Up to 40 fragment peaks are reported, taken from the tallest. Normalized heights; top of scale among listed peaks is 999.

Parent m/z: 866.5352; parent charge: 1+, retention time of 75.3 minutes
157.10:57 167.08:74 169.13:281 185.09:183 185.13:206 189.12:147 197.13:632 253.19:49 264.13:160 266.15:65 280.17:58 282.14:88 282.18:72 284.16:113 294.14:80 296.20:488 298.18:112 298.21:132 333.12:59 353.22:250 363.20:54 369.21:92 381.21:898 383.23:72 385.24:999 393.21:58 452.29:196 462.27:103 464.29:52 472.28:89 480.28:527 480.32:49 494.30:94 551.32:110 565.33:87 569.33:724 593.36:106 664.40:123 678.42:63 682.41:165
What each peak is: 185.13 b(2) | 189.12 y(2) | 264.13 internal PSP-H2O | 266.15 internal SPV-H2O | 280.17 internal LPS-H2O | 282.14 internal PSP | 282.18 internal ALP | 284.16 internal SPV | 296.20 internal PVV | 298.18 internal LPS | 298.21 b(3) | 369.21 internal ALPS | 381.21 internal PSPV | 383.23 internal SPVV | 385.24 y(4) | 464.29 b(5)-H2O | 472.28 y(5) | 480.28 internal PSPVV | 551.32 y(6)-H2O | 569.33 y(6) | 664.40 y(7)-H2O | 678.42 b(7) | 682.41 y(7)
Putative peptide: LALPSPVVA
Confidence in the match: confident
Chemical formula: C41H71N9O11; Theoretical neutral mass: 865.5273 Da; Mass error: +0.7 ppm; Share of listed intensity explained: 70%; Bonds covered: 5 of 8; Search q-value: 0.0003; Source protein: Leukocyte immunoglobulin-like receptor subfamily B member 5 (LILRB5, O75023); Protein's organism: Homo sapiens; Order not shown by the fragments: L1-A2, P6-V7, V8-A9

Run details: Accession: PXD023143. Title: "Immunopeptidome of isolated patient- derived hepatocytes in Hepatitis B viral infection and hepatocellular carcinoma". organism=Homo sapiens. Prep note: protease digestion skipped. MS2 spectra: HCD, acquired on Orbitrap Fusion Lumos.